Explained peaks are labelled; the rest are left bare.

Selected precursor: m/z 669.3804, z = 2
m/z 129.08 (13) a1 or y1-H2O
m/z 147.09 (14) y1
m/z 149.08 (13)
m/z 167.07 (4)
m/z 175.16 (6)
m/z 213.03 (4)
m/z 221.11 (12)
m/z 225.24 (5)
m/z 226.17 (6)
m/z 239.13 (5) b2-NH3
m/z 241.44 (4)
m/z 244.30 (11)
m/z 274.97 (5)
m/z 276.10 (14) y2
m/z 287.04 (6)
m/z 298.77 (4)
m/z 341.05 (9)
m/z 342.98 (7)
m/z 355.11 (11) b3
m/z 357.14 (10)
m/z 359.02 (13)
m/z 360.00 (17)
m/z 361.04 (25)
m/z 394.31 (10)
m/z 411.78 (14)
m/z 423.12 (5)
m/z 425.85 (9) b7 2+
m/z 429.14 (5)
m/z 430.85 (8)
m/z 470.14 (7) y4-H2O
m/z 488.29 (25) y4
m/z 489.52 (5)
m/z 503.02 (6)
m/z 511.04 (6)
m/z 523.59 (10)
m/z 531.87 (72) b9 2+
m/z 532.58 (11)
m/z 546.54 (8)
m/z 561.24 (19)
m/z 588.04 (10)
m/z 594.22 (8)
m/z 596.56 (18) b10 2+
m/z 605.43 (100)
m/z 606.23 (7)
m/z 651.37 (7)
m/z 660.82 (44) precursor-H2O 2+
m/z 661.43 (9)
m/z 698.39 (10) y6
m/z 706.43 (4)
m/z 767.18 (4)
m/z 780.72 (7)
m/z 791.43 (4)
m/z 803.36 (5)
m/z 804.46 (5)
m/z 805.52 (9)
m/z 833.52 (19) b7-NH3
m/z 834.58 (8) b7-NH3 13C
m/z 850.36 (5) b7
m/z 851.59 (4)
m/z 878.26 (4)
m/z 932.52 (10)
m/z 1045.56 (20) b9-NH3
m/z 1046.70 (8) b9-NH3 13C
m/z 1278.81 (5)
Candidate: RVVREPIPDEK [0.99]
Error: -0.0 ppm | Intensity explained: 39% | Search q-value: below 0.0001 | Precursor neutral mass: 1336.746 Da | Order taken from the database: R1-V3, R4-E5, P6-I7, P8-D9

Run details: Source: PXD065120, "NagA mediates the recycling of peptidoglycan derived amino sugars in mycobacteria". The sample material stems from Mycolicibacterium smegmatis. Recorded for this sample: material: whole cells; medium: Middlebrook 7H9; time: mid-exponential phase (OD600 0.8); genotype: wild type. The enzyme used for digestion was trypsin. The instrument was Orbitrap Fusion. Fragment tolerance: 0.5 m/z.